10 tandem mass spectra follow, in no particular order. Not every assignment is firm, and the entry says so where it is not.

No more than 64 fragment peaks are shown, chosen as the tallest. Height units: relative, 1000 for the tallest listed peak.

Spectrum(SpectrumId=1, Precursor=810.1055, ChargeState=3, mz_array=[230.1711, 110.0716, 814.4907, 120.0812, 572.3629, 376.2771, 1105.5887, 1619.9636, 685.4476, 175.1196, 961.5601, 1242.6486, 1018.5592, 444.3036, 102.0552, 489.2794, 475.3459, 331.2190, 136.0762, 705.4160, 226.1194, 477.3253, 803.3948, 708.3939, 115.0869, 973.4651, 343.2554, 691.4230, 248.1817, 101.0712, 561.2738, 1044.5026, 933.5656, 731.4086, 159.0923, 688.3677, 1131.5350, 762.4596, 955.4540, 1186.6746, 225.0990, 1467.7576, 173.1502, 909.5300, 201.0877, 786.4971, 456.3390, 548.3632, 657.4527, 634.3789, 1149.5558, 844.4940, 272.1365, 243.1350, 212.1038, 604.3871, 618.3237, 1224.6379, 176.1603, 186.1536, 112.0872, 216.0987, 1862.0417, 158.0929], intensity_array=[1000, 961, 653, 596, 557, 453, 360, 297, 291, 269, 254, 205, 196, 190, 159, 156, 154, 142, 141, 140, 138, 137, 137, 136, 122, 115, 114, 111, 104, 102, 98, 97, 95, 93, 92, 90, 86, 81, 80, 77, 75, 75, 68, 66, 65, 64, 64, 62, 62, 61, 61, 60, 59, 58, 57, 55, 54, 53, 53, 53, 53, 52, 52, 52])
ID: (tmt)-TIQIEFPQHSSSLLESLNR
Conf.: 0.99
Lower-ranked matches: none found
Explained peaks: 230.1711 (intact tag) | 110.0716 (imm H) | 814.4907 (b5) | 120.0812 (imm F) | 572.3629 (b3) | 1105.5887 (y10) | 685.4476 (b4) | 175.1196 (y1) | 961.5601 (b6) | 1242.6486 (y11) | 1018.5592 (y9) | 444.3036 (b2) | 102.0552 (imm E) | 489.2794 (y4) | 331.2190 (b1) | 226.1194 (internal-PQ) | 101.0712 (imm Q) | 933.5656 (a6) | 731.4086 (y6) | 1186.6746 (b8) | 225.0990 (internal-HS) | 1467.7576 (y13) | 786.4971 (a5) | 657.4527 (a4) | 844.4940 (y7) | 272.1365 (y2-NH3) | 243.1350 (internal-IE) | 618.3237 (y5) | 1224.6379 (y11-H2O) | 112.0872 (imm R-NH3) | 158.0929 (y1-NH3)

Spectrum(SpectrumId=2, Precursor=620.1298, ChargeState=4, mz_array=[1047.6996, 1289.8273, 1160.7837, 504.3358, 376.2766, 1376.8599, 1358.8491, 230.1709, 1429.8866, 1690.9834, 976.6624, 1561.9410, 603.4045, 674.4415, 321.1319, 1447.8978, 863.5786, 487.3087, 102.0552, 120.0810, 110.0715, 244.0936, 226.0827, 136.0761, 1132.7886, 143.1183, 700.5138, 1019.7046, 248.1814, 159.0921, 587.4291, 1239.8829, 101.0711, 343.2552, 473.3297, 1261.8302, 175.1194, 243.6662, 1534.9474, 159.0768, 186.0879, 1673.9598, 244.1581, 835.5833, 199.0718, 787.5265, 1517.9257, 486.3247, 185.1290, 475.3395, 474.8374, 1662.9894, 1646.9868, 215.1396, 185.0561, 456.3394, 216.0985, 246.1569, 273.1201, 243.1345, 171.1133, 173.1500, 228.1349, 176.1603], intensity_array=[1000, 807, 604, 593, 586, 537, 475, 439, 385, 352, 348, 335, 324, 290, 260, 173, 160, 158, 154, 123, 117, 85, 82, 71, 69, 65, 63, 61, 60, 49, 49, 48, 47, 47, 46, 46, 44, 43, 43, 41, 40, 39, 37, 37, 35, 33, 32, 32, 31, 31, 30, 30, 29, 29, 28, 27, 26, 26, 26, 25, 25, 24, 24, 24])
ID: (tmt)-K(tmt)IYLAIESANELAVQK(tmt)
Conf.: 0.99
Lower-ranked matches: none found
Explained peaks: 1047.6996 (b5) | 1289.8273 (b7) | 1160.7837 (b6) | 504.3358 (y2) | 376.2766 (y1) | 1376.8599 (b8) | 1358.8491 (b8-H2O) | 230.1709 (intact tag) | 1429.8866 (b9-H2O) | 1690.9834 (b11) | 976.6624 (b4) | 1561.9410 (b10) | 603.4045 (y3) | 674.4415 (y4) | 1447.8978 (b9) | 863.5786 (b3) | 487.3087 (y2-NH3) | 102.0552 (imm E) | 244.0936 (internal-NE) | 226.0827 (internal-NE-H2O) | 136.0761 (imm Y) | 1132.7886 (a6) | 143.1183 (internal-AV-CO) | 700.5138 (b2) | 1019.7046 (a5) | 587.4291 (b1) | 101.0711 (imm Q) | 1261.8302 (a7) | 159.0768 (internal-SA) | 186.0879 (internal-AN) | 1673.9598 (b11-NH3) | 244.1581 (y2-NH3++) | 835.5833 (a3) | 787.5265 (y5) | 486.3247 (y2-H2O) | 185.1290 (internal-LA) | 1662.9894 (a11) | 215.1396 (internal-IE-CO) | 216.0985 (internal-NE-CO) | 273.1201 (internal-SAN) | 243.1345 (internal-IE) | 171.1133 (internal-AV) | 228.1349 (internal-VQ)

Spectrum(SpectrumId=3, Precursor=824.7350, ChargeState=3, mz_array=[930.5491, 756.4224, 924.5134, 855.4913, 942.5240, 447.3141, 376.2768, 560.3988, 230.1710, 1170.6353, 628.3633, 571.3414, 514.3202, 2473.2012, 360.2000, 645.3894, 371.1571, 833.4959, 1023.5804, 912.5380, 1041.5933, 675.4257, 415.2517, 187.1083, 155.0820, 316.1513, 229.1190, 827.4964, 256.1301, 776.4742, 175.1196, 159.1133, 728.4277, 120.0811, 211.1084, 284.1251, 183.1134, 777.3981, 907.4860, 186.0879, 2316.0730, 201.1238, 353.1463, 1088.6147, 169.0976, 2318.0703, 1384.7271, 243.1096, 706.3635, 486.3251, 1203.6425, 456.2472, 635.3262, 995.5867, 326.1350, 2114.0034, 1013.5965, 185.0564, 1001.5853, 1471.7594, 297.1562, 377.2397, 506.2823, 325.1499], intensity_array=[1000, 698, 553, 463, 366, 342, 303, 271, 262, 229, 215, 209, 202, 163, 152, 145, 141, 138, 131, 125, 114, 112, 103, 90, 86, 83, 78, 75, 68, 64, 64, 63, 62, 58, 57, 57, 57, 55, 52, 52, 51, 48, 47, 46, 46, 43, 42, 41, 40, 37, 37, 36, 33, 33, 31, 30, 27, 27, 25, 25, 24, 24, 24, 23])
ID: (tmt)-FEEAAFTC(cam)EYK(tmt)YDGQR
Conf.: 0.90
Lower-ranked matches: none found
Explained peaks: 230.1710 (intact tag) | 360.2000 (y3) | 175.1196 (y1) | 120.0811 (imm F) | 777.3981 (b5) | 706.3635 (b4) | 635.3262 (b3) | 377.2397 (b1) | 506.2823 (b2)

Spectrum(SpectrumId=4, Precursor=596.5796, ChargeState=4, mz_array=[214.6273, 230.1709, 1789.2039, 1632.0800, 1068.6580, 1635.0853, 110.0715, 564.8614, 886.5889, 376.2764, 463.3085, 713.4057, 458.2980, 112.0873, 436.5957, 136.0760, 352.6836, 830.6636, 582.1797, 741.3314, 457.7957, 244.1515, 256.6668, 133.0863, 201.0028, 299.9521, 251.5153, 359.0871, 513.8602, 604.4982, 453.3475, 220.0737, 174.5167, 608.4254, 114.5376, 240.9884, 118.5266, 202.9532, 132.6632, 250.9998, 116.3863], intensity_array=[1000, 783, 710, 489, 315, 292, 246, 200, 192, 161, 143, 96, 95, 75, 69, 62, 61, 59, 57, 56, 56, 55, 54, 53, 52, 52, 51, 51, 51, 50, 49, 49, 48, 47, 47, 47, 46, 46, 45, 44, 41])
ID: (tmt)-AQK(tmt)QPGHTNYSSYSK(tmt)
Conf.: 0.90
Lower-ranked matches: none found
Explained peaks: 230.1709 (intact tag) | 1068.6580 (b6) | 110.0715 (imm H) | 376.2764 (y1) | 463.3085 (y2) | 713.4057 (y4) | 136.0760 (imm Y) | 457.7957 (b4++)

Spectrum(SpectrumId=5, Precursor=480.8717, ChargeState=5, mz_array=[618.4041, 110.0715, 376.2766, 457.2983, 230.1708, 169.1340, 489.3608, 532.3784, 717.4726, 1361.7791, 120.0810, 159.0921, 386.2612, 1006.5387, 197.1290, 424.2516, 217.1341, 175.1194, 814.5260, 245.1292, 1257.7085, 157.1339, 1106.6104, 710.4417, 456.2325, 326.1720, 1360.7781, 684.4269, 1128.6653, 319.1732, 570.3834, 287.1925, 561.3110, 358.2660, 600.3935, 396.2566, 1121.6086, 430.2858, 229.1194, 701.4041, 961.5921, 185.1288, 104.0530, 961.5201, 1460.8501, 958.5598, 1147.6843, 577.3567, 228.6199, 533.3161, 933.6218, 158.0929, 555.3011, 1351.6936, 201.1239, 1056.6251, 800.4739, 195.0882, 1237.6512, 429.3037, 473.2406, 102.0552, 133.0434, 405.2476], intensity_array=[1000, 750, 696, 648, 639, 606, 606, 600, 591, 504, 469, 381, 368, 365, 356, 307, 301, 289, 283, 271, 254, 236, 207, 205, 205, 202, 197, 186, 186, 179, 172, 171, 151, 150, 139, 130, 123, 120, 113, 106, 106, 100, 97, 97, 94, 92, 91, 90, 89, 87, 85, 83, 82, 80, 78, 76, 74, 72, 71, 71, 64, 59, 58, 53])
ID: (tmt)-GHHVEK(tmt)VDVLSWVHGSR
Conf.: 0.99
Lower-ranked matches: none found
Explained peaks: 110.0715 (imm H) | 230.1708 (intact tag) | 159.0921 (imm W) | 424.2516 (b2) | 175.1194 (y1) | 456.2325 (y4) | 1360.7781 (b8) | 1128.6653 (b6-H2O) | 319.1732 (y3) | 287.1925 (b1) | 561.3110 (b3) | 396.2566 (a2) | 701.4041 (internal-EK(tmt)VD) | 228.6199 (y4++) | 533.3161 (a3) | 158.0929 (y1-NH3) | 555.3011 (y5) | 102.0552 (imm E)

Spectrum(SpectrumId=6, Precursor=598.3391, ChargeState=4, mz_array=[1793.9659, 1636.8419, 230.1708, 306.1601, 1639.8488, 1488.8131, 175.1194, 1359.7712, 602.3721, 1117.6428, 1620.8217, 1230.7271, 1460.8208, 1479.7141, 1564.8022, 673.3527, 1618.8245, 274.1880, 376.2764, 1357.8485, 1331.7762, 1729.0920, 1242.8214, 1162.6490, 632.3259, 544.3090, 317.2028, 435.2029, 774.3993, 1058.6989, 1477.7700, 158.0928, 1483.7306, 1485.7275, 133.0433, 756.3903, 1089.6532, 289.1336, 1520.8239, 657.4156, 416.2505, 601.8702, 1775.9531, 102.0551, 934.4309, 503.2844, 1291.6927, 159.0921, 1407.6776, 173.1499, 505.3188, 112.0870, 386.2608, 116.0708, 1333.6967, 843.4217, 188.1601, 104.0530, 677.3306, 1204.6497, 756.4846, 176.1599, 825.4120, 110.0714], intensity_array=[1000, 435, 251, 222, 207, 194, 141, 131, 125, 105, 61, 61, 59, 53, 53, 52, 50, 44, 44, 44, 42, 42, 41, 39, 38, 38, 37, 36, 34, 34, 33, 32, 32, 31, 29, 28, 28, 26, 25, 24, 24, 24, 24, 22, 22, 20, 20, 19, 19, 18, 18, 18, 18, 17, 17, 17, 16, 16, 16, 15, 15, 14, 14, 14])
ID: (tmt)-WQETC(cam)VDAIK(tmt)VPEK(tmt)
Conf.: 0.90
Lower-ranked matches: none found
Explained peaks: 230.1708 (intact tag) | 602.3721 (y3) | 673.3527 (b3) | 376.2764 (y1) | 1357.8485 (y8) | 1242.8214 (y7) | 544.3090 (b2) | 774.3993 (b4) | 1058.6989 (y5) | 133.0433 (imm C(cam)) | 756.3903 (b4-H2O) | 416.2505 (b1) | 102.0551 (imm E) | 934.4309 (b5) | 159.0921 (imm W) | 505.3188 (y2)

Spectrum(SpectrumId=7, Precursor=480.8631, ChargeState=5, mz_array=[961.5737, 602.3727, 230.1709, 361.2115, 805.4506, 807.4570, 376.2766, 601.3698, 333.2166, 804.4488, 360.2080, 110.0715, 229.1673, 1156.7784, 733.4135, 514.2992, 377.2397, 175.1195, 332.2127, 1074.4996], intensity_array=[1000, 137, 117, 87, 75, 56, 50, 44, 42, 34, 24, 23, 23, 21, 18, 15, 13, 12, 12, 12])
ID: (tmt)-QVPK(tmt)THLM(ox)SEEEWRR
Conf.: 0.60
Lower-ranked matches: none found
Explained peaks: 230.1709 (intact tag) | 804.4488 (b10-H2O++) | 110.0715 (imm H) | 175.1195 (y1) | 1074.4996 (y8-CH4SO)

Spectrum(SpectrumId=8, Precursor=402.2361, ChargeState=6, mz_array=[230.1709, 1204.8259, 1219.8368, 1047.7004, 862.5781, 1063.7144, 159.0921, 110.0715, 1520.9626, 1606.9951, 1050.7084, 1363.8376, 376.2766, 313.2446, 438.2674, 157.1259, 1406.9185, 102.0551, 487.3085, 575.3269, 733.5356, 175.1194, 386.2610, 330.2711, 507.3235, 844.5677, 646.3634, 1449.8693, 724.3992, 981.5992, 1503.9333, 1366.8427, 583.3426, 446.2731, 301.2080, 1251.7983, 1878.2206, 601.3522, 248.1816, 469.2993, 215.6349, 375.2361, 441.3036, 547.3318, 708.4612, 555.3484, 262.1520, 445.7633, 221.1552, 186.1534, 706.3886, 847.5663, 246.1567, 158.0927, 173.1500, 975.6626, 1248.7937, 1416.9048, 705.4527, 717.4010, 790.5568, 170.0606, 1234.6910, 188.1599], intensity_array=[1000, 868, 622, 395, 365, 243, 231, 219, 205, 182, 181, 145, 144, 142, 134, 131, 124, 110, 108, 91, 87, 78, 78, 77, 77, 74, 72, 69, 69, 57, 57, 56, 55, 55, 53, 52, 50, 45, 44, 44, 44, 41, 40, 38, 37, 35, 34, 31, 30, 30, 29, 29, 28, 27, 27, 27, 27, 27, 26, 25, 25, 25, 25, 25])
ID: (tmt)-AHHAAC(cam)K(tmt)EEK(tmt)LAISR
Conf.: 0.90
Lower-ranked matches: none found
Explained peaks: 230.1709 (intact tag) | 110.0715 (imm H) | 438.2674 (b2) | 102.0551 (imm E) | 575.3269 (b3) | 175.1194 (y1) | 646.3634 (b4) | 446.2731 (y4) | 301.2080 (b1) | 375.2361 (y3) | 547.3318 (a3) | 262.1520 (y2) | 158.0927 (y1-NH3) | 717.4010 (b5) | 1234.6910 (b7)

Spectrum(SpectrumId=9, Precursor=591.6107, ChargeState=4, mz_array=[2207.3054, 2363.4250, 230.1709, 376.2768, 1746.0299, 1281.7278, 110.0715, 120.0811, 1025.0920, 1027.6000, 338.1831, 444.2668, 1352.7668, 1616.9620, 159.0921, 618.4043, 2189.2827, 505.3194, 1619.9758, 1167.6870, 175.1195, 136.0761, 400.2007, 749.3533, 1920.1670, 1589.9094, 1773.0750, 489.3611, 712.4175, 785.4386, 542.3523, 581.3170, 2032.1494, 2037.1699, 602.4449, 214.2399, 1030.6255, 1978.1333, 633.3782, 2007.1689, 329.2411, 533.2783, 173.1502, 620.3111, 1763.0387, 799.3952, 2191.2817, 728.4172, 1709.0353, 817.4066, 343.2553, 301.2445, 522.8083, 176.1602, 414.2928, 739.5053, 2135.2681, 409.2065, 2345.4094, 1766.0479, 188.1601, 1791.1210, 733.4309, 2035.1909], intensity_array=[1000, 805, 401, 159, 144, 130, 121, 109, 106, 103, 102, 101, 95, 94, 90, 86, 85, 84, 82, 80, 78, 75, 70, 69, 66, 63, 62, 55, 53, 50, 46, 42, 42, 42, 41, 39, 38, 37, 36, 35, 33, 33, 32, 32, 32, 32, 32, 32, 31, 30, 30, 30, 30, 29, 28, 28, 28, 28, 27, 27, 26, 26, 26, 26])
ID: (tmt)-VDEK(tmt)LETK(tmt)DIEK(tmt)
Conf.: 0.90
Lower-ranked matches: none found
Explained peaks: 2363.4250 (prec) | 230.1709 (intact tag) | 376.2768 (y1) | 1746.0299 (b9) | 444.2668 (b2) | 618.4043 (y3) | 505.3194 (y2) | 1920.1670 (y10) | 329.2411 (b1) | 301.2445 (a1) | 1791.1210 (y9) | 733.4309 (y4) | 2035.1909 (y11)

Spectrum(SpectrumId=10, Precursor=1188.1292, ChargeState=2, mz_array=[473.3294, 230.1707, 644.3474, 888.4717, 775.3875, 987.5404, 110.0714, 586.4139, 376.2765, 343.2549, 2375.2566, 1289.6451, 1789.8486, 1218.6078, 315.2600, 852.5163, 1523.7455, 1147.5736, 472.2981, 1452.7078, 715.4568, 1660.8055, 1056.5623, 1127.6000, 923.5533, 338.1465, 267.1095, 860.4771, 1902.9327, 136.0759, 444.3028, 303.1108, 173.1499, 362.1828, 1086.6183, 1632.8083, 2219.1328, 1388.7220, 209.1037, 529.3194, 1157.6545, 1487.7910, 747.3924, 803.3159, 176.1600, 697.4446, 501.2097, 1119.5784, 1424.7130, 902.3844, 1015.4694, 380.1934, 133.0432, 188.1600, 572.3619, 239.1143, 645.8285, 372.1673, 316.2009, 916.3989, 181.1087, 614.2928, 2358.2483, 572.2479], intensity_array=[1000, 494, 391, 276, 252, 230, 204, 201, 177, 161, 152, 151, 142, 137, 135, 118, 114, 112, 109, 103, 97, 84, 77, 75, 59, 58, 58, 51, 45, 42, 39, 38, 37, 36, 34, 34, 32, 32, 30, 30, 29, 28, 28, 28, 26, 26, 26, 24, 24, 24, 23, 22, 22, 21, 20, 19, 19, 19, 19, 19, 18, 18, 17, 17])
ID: (tmt)-IEGDMIVC(cam)AAYAHELPK(tmt)
Conf.: 0.99
Lower-ranked matches: none found
Explained peaks: 473.3294 (y2) | 230.1707 (intact tag) | 644.3474 (b4) | 888.4717 (b6) | 775.3875 (b5) | 987.5404 (b7) | 110.0714 (imm H) | 586.4139 (y3) | 376.2765 (y1) | 343.2549 (b1) | 2375.2566 (prec) | 1289.6451 (b10) | 1789.8486 (b14) | 1218.6078 (b9) | 315.2600 (a1) | 852.5163 (y5) | 1523.7455 (b12) | 1147.5736 (b8) | 472.2981 (b2) | 1452.7078 (b11) | 715.4568 (y4) | 1660.8055 (b13) | 923.5533 (y6) | 338.1465 (internal-AHE) | 267.1095 (internal-HE) | 860.4771 (a6) | 1902.9327 (b15) | 136.0759 (imm Y) | 444.3028 (a2) | 303.1108 (internal-C(cam)AA) | 362.1828 (internal-HEL-H2O) | 1086.6183 (y7) | 1632.8083 (a13) | 1388.7220 (y10) | 209.1037 (internal-AH) | 529.3194 (b3) | 1157.6545 (y8) | 1487.7910 (y11) | 747.3924 (a5) | 697.4446 (y4-H2O) | 501.2097 (internal-YAHE) | 1119.5784 (a8) | 1424.7130 (a11) | 380.1934 (internal-HEL) | 133.0432 (imm C(cam)) | 239.1143 (internal-HE-CO) | 372.1673 (internal-YAH) | 181.1087 (internal-AH-CO)

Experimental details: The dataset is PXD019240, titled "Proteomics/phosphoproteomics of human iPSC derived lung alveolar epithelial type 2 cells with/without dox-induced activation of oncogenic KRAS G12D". The biological source of the sample is Homo sapiens. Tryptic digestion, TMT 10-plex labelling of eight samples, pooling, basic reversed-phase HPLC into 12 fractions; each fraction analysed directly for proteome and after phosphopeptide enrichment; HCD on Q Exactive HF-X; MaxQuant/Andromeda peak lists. Enzymatic digestion was performed using trypsin. MS/MS acquired on Q Exactive HF-X. Fragment m/z values are singly charged equivalents where a charge could be assigned, and as recorded otherwise.